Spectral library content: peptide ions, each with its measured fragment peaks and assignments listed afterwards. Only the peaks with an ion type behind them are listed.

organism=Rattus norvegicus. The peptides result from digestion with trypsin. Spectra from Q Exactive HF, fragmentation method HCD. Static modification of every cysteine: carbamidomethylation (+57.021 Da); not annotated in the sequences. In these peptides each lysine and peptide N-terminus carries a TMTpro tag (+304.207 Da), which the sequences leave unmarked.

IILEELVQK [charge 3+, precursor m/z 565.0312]
902.552[66] "b5"
874.558[9] "a5"
773.509[59] "b4"
678.447[11] "y3"
644.467[56] "b3"
579.379[40] "y2"
562.352[28] "y2-NH3"
561.370[11] "y2-H2O"
531.383[93] "b2"
451.320[70] "y1"
418.298[100] "b1"
390.303[29] "a1"
305.214[36] "intact tag"
281.680[7] "y2-NH3++"
259.092[12] "EE internal"
243.134[11] "LE internal"
241.082[9] "EE-H2O internal"
215.139[12] "LE-CO internal"
Probability: 99%

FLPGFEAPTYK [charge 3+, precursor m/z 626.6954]
995.552[5] "b6"
866.509[9] "b5"
838.515[7] "a5"
812.484[14] "y4"
719.441[44] "b4"
715.431[20] "y3"
614.383[31] "y2"
565.367[75] "b2"
537.372[9] "a2"
452.282[89] "b1"
451.320[52] "y1"
431.192[7] "PGFE internal"
424.288[20] "a1"
406.745[4] "y4++"
305.214[18] "intact tag"
302.150[7] "PGF internal"
277.118[8] "FE internal"
201.087[5] "EA internal"
199.108[9] "PT internal"
181.097[8] "PT-H2O internal"
171.113[16] "PT-CO internal"
155.082[12] "PG internal"
136.076[16] "imm Y"
120.081[100] "imm F"
Probability: 99%